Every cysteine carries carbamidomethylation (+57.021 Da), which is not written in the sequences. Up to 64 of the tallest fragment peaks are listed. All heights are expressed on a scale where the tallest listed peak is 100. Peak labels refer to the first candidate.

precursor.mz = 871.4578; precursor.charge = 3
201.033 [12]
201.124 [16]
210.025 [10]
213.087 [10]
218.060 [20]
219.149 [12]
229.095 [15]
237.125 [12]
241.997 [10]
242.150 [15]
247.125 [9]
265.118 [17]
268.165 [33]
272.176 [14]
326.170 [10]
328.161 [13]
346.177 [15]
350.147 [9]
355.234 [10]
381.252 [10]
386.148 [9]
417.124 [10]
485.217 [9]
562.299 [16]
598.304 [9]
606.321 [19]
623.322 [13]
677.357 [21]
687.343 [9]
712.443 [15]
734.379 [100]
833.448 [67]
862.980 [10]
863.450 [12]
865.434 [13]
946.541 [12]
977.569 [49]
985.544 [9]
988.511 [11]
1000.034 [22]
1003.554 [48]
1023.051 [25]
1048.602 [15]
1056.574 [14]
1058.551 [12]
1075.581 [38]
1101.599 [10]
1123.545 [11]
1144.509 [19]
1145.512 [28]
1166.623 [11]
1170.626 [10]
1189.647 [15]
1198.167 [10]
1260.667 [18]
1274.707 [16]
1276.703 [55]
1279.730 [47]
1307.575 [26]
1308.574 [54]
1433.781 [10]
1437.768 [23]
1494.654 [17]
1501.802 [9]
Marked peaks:
y5 606.321
y6 677.357
y7 734.379
y8 833.448
y9 946.541
y10 1003.554
y13 1274.707
y14 1437.768
b2 218.060
b4 386.148
b5 485.217
b6 598.304
y10-H2O 985.544
y23-NH3^2 1189.647
internal-PAV 268.165
internal-PAVL 381.252
Top candidate: GCPAVLP(+15.99)IDHVYGTLGIVGATTTQR
Reliability: 0.60
Alternative assignments: -
Precursor neutral mass: 2611.352 Da

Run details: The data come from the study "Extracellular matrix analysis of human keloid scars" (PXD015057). The material is from Homo sapiens. Experimental condition: material: dermis (de-epithelialized skin); extract: 0.5 M sodium chloride (loosely bound ECM fraction). The sample was digested using trypsin. The instrument in this experiment was Q Exactive.